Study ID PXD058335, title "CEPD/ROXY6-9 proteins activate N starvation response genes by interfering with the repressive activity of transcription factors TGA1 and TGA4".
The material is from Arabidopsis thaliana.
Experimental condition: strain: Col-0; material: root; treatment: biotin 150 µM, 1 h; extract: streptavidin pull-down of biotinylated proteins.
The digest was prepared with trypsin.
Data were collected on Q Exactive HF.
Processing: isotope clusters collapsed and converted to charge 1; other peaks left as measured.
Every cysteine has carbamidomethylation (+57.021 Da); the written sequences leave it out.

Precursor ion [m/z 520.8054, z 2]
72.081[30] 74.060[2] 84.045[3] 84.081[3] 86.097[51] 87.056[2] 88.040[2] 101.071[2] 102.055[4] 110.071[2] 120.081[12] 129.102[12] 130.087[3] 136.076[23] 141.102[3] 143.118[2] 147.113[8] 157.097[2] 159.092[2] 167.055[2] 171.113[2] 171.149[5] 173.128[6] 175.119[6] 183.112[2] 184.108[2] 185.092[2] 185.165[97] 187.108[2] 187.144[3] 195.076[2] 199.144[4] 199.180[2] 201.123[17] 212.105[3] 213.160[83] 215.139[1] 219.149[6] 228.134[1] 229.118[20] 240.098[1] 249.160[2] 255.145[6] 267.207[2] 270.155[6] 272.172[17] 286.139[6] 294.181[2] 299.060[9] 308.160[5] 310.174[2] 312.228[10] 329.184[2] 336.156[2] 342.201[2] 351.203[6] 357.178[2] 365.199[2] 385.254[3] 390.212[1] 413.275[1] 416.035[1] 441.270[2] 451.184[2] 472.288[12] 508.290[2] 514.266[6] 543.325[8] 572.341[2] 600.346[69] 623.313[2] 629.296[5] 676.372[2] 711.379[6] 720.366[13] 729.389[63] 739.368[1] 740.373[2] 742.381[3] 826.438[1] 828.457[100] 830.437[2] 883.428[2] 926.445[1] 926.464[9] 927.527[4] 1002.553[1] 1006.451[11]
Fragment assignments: 72.081 = Imm-V; 84.045 = Imm-E-18; 86.097 = Imm-L/I; 102.055 = Imm-E; 171.149 = int. VV-28; 173.128 = int. SI-28; 175.119 = y1; 183.112 = int. SI-18; 185.165 = a2; 199.144 = int. VV; 201.123 = int. SI; 213.160 = b2; 229.118 = int. VE; 255.145 = y2-17; 272.172 = y2; 286.139 = int. VEG; 312.228 = b3; 329.184 = int. GASI; 357.178 = int. VEGA; 365.199 = y7^2+; 385.254 = y3; 413.275 = a4; 441.270 = b4; 472.288 = y4; 543.325 = y5; 600.346 = y6; 711.379 = y7-18; 729.389 = y7; 828.457 = y8; 927.527 = y9
Sequences that fit: {"LVVEGASIPR": "90%"}
PTMs: none
Calculated mass: 1039.6026 Da
Precursor mass error: -6.1 ppm
Explained intensity: 75%
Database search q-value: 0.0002
Neutral mass: 1039.596 Da
Stretches of unproven order: none